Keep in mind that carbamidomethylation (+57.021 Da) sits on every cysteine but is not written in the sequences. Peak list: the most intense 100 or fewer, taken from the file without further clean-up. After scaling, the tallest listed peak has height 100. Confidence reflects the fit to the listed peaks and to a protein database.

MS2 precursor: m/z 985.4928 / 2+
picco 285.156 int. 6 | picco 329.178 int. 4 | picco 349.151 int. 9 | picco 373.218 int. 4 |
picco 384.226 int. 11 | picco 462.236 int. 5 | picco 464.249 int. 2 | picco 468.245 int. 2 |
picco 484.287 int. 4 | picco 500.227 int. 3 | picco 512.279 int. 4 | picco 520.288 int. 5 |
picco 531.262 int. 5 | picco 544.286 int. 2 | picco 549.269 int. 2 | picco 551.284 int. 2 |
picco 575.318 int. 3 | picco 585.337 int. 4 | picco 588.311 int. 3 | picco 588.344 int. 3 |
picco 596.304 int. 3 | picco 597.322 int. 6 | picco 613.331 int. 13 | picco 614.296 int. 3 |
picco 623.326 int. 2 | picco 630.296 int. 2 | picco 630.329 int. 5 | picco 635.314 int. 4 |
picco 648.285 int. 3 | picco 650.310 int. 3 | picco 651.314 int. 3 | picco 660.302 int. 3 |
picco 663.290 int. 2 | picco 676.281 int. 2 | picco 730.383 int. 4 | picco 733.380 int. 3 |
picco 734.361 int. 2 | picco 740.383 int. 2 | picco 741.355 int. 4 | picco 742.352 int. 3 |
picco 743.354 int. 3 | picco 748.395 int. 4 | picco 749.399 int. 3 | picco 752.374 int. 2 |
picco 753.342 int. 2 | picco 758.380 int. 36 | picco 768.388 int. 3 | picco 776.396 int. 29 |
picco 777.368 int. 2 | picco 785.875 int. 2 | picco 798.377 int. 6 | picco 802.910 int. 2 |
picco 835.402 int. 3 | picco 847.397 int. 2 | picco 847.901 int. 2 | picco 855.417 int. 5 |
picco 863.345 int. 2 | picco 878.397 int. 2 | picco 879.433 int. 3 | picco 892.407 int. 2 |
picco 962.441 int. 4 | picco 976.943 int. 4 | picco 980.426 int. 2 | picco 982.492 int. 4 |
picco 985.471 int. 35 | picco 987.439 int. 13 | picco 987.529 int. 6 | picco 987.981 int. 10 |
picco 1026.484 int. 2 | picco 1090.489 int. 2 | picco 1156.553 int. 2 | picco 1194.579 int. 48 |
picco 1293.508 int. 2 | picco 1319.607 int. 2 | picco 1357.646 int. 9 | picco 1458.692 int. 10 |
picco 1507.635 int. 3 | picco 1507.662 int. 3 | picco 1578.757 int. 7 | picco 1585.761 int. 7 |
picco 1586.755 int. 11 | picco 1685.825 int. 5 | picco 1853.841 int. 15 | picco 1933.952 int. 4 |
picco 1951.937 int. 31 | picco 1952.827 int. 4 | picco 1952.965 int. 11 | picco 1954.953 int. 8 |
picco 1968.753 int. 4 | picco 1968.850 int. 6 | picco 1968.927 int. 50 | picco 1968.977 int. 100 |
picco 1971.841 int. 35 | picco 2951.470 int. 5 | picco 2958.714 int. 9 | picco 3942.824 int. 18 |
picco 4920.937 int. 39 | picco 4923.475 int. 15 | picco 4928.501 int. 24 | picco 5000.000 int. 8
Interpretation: GNIVQTYPAVEYDFTPR
Assignment confidence: confident, 99%
Calculated mass: 1968.9581 Da | Mass error: +6.5 ppm | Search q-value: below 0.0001
Fragment matches: 373.218 = y(3), 520.288 = y(4), 635.314 = y(5), 798.377 = y(6), 1026.484 = y(8), 549.269 = y(9)++, 1194.579 = y(10), 1357.646 = y(11), 1458.692 = y(12), 1586.755 = y(13), 1685.825 = y(14), 285.156 = b(3), 384.226 = b(4), 512.279 = b(5), 613.331 = b(6), 776.396 = b(7), 596.304 = b(6)-NH3, 758.380 = b(7)-H2O, 484.287 = a(5), 585.337 = a(6), 748.395 = a(7), 749.399 = a(7) isotope

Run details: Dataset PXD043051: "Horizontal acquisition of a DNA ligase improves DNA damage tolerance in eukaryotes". This sample is of Adineta vaga origin. Protein cleavage by trypsin. The peptides were measured on timsTOF Pro.